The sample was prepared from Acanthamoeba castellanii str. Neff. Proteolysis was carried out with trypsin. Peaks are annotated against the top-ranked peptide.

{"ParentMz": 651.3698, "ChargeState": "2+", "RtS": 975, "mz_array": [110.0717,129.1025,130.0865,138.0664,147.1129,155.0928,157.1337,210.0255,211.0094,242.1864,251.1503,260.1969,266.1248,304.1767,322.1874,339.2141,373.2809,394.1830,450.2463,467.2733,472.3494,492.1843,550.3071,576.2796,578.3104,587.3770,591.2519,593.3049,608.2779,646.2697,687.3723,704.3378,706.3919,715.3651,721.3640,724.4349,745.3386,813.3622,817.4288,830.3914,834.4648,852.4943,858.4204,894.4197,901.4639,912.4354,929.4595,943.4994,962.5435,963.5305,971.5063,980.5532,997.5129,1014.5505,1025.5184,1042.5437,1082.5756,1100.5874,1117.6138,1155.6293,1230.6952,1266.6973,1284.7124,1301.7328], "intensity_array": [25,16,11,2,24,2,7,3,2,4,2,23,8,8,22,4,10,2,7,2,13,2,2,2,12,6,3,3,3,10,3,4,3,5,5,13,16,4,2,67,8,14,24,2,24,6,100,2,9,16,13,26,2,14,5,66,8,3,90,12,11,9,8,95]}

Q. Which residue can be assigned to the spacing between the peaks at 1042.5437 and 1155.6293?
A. Observed 113.0856, residue mass 113.0841, matched to leucine or isoleucine (L/I).

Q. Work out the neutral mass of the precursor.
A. 1300.725 Da, which is the difference m/z − 1.00728 multiplied by 2.

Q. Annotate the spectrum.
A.
m/z 147.11: y1
m/z 260.20: y2
m/z 373.28: y3
m/z 472.35: y4
m/z 587.38: y5
m/z 724.43: y6
m/z 852.49: y7
m/z 980.55: y8
m/z 1117.61: y9
m/z 1230.70: y10
m/z 322.19: b3
m/z 450.25: b4
m/z 578.31: b5
m/z 715.37: b6
m/z 830.39: b7
m/z 929.46: b8
m/z 1042.54: b9
m/z 1155.63: b10
m/z 129.10: y1-H2O
m/z 130.09: y1-NH3
m/z 242.19: y2-H2O
m/z 962.54: y8-H2O
m/z 963.53: y8-NH3
m/z 1100.59: y9-NH3
m/z 550.31: y9-H2O(2+)
m/z 304.18: b3-H2O
m/z 813.36: b7-NH3
m/z 912.44: b8-NH3
m/z 1025.52: b9-NH3
m/z 157.13: a2
m/z 687.37: a6
m/z 901.46: a8
m/z 1014.55: a9
m/z 1301.73: prec
m/z 251.15: LH internal
m/z 266.12: HQ internal
m/z 394.18: HQQ internal
m/z 110.07: Imm-H

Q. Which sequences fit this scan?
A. ALHQQHDVLLK 99%

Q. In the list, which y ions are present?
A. y1, y2, y3, y4, y5, y6, y7, y8, y9 and y10.

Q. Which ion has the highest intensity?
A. m/z: 929.4595 | Ion: b8 | Description: the first 8 residues (ALHQQHDV), charge 1+

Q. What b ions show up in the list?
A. b3, b4, b5, b6, b7, b8, b9 and b10.

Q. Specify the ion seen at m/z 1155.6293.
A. What appears at m/z 1155.6293 is b10, namely the first 10 residues (ALHQQHDVLL), charge 1+.